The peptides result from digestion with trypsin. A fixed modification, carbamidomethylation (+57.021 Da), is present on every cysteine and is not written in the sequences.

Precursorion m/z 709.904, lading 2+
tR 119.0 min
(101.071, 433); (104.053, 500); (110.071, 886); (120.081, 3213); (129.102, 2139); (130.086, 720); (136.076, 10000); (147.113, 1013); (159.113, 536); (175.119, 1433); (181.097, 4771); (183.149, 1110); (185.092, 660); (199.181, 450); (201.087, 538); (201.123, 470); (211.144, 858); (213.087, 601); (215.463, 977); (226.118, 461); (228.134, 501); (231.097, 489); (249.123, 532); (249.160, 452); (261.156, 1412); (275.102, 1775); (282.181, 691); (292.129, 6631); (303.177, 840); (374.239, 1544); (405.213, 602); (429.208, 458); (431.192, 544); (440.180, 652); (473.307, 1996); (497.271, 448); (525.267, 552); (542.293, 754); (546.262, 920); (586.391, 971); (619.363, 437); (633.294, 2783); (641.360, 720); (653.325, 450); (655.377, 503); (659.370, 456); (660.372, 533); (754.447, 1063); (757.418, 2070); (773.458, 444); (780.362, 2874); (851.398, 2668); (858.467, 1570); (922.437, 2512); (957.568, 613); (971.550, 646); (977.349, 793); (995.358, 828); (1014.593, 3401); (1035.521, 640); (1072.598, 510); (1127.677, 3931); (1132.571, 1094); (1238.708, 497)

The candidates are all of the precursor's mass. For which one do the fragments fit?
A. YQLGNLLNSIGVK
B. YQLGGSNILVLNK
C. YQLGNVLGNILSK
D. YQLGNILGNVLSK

B, YQLGGSNILVLNK.

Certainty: 0.98
Explained peaks: imm(Q) 101.071, y1-H2O+ 129.102, y1-NH3+ 130.086, imm(Y) 136.076, y1+ 147.113, internal NI 228.134, y2+ 261.156, b2-NH3+ 275.102, b2+ 292.129, y3+ 374.239, b3+ 405.213, y4+ 473.307, y5+ 586.391, y12-H2O++ 619.363, y9+ 957.568, y10+ 1014.593, y11+ 1127.677, y12-NH3+ 1238.708